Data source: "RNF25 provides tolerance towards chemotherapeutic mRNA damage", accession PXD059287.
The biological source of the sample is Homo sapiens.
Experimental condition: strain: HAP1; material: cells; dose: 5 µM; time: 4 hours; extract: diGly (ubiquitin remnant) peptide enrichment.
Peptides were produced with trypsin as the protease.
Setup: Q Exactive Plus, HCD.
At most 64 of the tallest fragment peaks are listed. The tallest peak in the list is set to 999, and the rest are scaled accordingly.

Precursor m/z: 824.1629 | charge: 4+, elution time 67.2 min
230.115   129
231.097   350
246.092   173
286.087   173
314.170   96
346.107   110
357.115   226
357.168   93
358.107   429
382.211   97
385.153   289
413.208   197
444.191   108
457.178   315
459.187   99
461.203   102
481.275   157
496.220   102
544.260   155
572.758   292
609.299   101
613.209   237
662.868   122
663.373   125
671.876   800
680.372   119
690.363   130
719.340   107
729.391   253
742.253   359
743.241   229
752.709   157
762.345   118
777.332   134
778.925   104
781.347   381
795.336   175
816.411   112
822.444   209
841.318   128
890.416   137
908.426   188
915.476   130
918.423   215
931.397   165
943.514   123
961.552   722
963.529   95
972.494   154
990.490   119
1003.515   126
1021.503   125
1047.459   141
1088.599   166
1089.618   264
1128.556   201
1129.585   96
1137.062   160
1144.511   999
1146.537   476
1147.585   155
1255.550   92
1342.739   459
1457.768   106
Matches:
- TEFTQGMILPTMNGESVDPVGQPALK(+8)TEER(+10), 0.99
Modified residues: a heavy SILAC label on K26 and a heavy SILAC label on R30
Elemental formula: C128[13C]12H227N31[15N]6O49S2
Precursor mass error: +4.6 ppm
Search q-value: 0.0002
Precursor neutral mass: 3292.622 Da
Residues whose order the peaks leave open: T1-E2, F3-M7, P10-M12, G14-E15, P19-G21, P23-L25, T27-E28, E29-R30
Peaks accounted for: 230.115 int TQ | 231.097 b2+ | 246.092 int MN | 314.170 y2+ | 382.211 int PVGQ | 444.191 int PTMN | 461.203 b4-H2O+ | 481.275 y8++ | 544.260 y4+ | 662.868 y12-H2O++ | 663.373 y12-NH3++ | 671.876 y12++ | 680.372 y5+ | 729.391 y13++ | 777.332 b7-H2O+ | 778.925 y14++ | 795.336 b7+ | 822.444 y15++ | 890.416 b8-H2O+ | 908.426 b8+ | 915.476 y17++ | 961.552 y8+ | 972.494 y18++ | 1021.503 b9+ | 1089.618 y9+ | 1128.556 y21-NH3++ | 1129.585 y10-NH3+ | 1137.062 y21++ | 1342.739 y12+ | 1457.768 y13+